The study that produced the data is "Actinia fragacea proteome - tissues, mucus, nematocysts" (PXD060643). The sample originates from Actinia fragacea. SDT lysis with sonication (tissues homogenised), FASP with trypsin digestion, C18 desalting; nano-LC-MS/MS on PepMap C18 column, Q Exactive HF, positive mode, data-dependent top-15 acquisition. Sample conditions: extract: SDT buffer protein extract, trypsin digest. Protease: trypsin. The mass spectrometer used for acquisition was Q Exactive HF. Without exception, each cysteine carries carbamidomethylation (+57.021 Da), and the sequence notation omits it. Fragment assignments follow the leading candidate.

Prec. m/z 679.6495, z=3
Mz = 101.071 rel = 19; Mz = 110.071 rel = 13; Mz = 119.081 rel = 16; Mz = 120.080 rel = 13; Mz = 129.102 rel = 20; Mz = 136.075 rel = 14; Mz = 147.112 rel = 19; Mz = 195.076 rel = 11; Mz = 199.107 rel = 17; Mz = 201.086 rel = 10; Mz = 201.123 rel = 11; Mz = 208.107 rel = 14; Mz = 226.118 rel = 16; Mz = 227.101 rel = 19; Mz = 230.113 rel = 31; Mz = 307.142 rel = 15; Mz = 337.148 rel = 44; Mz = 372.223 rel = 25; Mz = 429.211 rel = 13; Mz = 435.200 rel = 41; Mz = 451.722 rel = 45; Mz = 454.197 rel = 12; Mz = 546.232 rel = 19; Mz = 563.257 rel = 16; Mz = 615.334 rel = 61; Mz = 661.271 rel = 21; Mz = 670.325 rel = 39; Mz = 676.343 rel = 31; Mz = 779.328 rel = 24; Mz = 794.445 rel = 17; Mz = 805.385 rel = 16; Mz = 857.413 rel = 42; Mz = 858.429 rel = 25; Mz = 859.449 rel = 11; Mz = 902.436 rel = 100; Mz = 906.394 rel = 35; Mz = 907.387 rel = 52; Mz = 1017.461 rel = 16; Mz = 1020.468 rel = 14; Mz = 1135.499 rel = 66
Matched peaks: 147.112 y1 +K; 307.142 y2 +C; 435.200 y4 +GA; 563.257 y5 +Q; 676.343 y6 +L; 805.385 y7 +E; 902.436 y8 +P; 451.722 y8(2+); 1017.461 y9 +D; 230.113 b2 +TQ; 779.328 b6; 907.387 b7 +Q; 454.197 b7(2+); 1020.468 b8 +L; 1135.499 b9 +D; 129.102 y1-H2O; 546.232 y5-NH3; 199.107 int. PE-CO; 227.101 int. PE; 101.071 immonium Q; 136.075 immonium Y
Proposed peptide: TQYRDDQLDPELQGACK
Probability: 0.99
Mods: only the fixed ones
Monoisotopic mass: 2035.9269 Da
Precursor mass error: -0.1 ppm
Cleavages seen: 11 of 16
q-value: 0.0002
Protein: Golgi apparatus protein 1-like isoform X1 (LOC116292546, A0A6P8HIS0)
Location: 901-917
Stretches of unproven order: T1-Q2, Y3-D6, G14-A15